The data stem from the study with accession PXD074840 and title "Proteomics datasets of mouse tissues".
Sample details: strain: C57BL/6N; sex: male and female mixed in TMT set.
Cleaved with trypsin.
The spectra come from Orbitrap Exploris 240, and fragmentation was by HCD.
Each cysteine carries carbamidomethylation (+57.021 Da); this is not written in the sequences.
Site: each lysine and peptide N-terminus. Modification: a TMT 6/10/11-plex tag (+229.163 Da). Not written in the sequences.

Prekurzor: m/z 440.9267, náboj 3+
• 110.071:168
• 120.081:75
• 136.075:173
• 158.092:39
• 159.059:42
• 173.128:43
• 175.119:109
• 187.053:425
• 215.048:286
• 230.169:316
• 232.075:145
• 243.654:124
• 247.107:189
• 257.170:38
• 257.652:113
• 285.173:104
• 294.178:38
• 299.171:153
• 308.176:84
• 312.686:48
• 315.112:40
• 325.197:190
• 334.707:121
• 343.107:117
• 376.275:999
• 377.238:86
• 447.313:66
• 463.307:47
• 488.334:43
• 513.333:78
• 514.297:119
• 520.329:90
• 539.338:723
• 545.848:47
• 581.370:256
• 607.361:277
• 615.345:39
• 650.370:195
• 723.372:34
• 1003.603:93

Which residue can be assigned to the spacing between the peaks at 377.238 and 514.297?
The residue matching the gap of 137.059 is histidine (H), residue mass 137.059.

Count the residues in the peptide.
Number of residues: 8.

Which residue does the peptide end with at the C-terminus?
K, that is, lysine.

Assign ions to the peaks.
mz,ion
376.275,y1
463.307,y2
520.329,y3
607.361,y4
377.238,b1
514.297,b2
257.652,b2²⁺
615.345,b3
308.176,b3²⁺
299.171,b3-H2O²⁺
110.071,immonium H
120.081,immonium F
230.169,intact tag

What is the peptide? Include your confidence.
FHTVSGSK
Assignment confidence: confident
Alternatives: none in contention

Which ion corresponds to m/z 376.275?
The peak at m/z 376.275 comes from y1, that is, the last residue (K), charge 1+.

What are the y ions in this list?
y1, y2, y3 and y4.